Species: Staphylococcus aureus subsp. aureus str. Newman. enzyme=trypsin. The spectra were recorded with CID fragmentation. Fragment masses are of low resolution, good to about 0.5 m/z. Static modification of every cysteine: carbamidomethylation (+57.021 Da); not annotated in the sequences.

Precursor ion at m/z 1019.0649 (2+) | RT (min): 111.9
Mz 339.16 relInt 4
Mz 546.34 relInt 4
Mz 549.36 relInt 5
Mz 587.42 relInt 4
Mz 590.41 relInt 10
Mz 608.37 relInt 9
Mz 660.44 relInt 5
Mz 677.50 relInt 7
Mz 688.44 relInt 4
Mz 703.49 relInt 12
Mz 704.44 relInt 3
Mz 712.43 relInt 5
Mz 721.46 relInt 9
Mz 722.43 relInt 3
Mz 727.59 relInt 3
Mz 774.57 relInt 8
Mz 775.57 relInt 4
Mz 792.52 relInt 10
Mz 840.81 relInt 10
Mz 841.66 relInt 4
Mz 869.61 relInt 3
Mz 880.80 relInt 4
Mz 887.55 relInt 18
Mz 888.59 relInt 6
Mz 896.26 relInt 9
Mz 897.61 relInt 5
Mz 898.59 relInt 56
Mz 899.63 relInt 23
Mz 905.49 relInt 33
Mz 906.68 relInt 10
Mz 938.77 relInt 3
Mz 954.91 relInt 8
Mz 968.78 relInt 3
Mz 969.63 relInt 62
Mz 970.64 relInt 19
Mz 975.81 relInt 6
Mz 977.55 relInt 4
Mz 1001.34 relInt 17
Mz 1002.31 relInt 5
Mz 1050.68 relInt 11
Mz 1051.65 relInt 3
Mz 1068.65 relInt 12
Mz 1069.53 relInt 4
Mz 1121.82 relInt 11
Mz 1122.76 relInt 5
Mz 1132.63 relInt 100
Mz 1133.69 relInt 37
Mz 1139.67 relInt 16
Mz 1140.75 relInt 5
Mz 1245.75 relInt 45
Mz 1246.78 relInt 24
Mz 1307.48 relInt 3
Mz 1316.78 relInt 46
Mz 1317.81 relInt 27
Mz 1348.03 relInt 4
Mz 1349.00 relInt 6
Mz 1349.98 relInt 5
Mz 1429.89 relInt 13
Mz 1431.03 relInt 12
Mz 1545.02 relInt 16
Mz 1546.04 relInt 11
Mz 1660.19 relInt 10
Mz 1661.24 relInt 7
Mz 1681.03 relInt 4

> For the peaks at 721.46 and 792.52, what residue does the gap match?
They sit 71.06 apart, and that matches alanine (A) (residue mass 71.04).

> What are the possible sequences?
{"EVQK[Label:13C(6)15N(2)]DIAIYAPLTGEFVK[Label:13C(6)15N(2)]": "99%"}

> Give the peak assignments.
339.16 is b3-H2O, 587.42 is y5, 590.41 is b5-H2O, 608.37 is b5, 688.44 is y6, 703.49 is b6-H2O, 721.46 is b6, 722.43 is b6 isotope, 774.57 is b7-H2O, 792.52 is b7, 887.55 is b8-H2O, 896.26 is y16-H2O++, 898.59 is y8, 899.63 is y8 isotope, 905.49 is b8, 906.68 is b8 isotope, 969.63 is y9, 970.64 is y9 isotope, 1050.68 is b9-H2O, 1068.65 is b9, 1069.53 is b9 isotope, 1132.63 is y10, 1133.69 is y10 isotope, 1139.67 is b10, 1140.75 is b10 isotope, 1245.75 is y11, 1246.78 is y11 isotope, 1316.78 is y12, 1317.81 is y12 isotope, 1429.89 is y13, 1431.03 is y13 isotope, 1545.02 is y14, 1546.04 is y14 isotope, 1681.03 is y15

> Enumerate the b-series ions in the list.
b5, b6, b7, b8, b9 and b10.

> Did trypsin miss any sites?
None present.